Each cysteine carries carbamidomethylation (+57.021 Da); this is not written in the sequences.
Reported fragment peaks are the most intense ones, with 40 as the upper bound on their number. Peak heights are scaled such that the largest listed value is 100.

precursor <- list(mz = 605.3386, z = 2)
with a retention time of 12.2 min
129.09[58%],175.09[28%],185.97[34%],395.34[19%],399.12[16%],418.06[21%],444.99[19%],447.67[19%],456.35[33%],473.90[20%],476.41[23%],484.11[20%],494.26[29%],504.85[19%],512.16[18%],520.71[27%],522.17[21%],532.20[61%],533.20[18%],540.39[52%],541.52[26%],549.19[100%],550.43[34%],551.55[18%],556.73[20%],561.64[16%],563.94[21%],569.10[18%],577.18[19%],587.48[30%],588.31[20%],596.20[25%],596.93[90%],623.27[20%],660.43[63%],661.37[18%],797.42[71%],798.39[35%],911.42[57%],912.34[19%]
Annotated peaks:
175.09,y1 +R
532.20,y4 +EVE
660.43,y5 +K
797.42,y6 +H
399.12,y6^2+
911.42,y7 +N
456.35,y7^2+
549.19,y9^2+ +GK
395.34,b4-18 or b7-18^2+
596.20,precursor-18^2+
533.20,y4 13C
798.39,y6 13C
912.34,y7 13C
Best candidate: IGKNHKEVER - 0.99
Modifications: none
Elemental formula: C51H88N18O16
Calculated mass: 1208.6626 Da
Precursor neutral mass: 1208.663 Da

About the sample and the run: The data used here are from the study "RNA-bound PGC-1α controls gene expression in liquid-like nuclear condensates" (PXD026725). Biological source: Mus musculus. The study asks how the C-terminal domain of the transcriptional coactivator PGC-1α binds RNA and assembles protein complexes in muscle cells. Recombinant His-tagged PGC-1α CTD was used to pull down interacting proteins from C2C12 myotube nuclear extracts, with or without RNase treatment, against no-bait controls; TMT proteomics was also performed. The peptides come from proteins digested with trypsin. Low-resolution MS/MS; allow 0.5 m/z on fragment masses.